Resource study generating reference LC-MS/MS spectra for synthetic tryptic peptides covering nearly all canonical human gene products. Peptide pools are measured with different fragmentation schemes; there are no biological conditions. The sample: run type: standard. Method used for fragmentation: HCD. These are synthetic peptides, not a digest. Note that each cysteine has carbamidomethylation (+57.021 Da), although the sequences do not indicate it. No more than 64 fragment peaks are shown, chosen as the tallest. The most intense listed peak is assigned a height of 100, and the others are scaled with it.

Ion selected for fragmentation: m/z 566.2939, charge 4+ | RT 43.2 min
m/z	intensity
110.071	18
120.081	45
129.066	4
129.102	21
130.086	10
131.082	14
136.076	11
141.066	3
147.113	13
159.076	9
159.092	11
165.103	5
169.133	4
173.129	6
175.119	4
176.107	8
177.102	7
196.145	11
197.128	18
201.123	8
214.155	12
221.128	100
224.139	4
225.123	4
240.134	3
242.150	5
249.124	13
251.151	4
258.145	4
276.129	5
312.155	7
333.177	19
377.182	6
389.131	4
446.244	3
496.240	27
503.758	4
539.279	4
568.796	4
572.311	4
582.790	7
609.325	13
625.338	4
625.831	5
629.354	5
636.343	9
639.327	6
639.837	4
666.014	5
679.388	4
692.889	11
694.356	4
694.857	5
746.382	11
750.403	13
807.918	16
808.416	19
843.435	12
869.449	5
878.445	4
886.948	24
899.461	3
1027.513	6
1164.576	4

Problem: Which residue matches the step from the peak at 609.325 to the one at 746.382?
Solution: It works out to 137.057, which fits histidine (H) (residue mass 137.059).

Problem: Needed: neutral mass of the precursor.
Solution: With 1.00728 as the proton mass, (m/z − 1.00728) × 4 = 2261.146 Da.

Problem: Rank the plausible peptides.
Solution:
* TFQLSADDIQRIQHLYGEK | 0.99

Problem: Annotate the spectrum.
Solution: 110.071 H immonium, 120.081 F immonium, 129.102 y1-H2O, 130.086 y1-NH3, 131.082 int(SA-CO), 136.076 Y immonium, 141.066 int(SA-H2O), 147.113 y1, 159.076 int(SA), 173.129 int(LS-CO), 201.123 int(LS), 214.155 int(QL-CO), 221.128 a2, 242.150 int(QL), 249.124 b2, 251.151 int(HL), 258.145 y2-H2O, 333.177 y3, 377.182 b3, 389.131 int(SADD), 496.240 y4, 609.325 y5, 636.343 y10++, 692.889 y11++, 694.857 b12++, 746.382 y6, 750.403 y12++, 807.918 y13++, 808.416 y13++ iso1, 843.435 y14++, 878.445 y15-NH3++, 886.948 y15++